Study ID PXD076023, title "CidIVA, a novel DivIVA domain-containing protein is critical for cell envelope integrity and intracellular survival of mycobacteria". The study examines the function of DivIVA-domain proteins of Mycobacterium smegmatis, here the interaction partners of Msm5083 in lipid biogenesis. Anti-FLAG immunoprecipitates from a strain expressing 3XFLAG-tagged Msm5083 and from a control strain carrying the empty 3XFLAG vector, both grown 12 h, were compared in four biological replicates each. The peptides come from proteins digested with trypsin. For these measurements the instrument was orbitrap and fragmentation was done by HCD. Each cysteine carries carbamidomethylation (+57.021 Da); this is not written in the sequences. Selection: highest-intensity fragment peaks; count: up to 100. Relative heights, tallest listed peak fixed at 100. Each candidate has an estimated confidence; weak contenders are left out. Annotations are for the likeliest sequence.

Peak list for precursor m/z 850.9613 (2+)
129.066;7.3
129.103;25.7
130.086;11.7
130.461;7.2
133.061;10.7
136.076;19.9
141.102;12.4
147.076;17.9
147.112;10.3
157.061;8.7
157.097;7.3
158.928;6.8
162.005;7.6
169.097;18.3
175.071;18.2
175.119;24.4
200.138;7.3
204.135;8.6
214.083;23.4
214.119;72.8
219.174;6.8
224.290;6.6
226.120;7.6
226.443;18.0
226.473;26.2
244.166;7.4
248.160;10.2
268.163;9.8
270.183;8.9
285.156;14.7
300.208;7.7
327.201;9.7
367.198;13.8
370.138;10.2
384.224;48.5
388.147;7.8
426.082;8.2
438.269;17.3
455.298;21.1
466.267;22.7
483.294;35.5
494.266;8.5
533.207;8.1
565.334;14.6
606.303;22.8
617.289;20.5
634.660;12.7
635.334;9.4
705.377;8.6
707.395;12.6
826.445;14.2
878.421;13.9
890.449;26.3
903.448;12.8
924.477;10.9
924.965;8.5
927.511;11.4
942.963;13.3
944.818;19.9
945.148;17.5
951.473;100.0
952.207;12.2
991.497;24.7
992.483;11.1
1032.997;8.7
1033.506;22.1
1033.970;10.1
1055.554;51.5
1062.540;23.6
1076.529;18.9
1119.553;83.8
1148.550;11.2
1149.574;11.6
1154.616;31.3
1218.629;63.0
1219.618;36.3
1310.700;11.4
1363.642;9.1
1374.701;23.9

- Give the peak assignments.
  m/z 1119.553: y(11)
m/z 214.119: b(2)
m/z 1218.629: y(12)
m/z 1055.554: y(11)-CH4SO
m/z 384.224: b(4)
m/z 483.294: b(5)
m/z 890.449: y(8)
m/z 991.497: y(9)
m/z 175.119: y(1)
m/z 1374.701: y(14)
m/z 1062.540: y(10)
m/z 606.303: y(5)
m/z 466.267: b(5)-NH3
m/z 455.298: a(5)
m/z 285.156: internal-NIG
m/z 565.334: b(6)-NH3
m/z 367.198: b(4)-NH3
m/z 327.201: b(3)
m/z 270.183: internal-IGV
m/z 705.377: y(6)

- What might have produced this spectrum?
  - VNIGVVGATGQVGQVM(+15.99)R: 0.98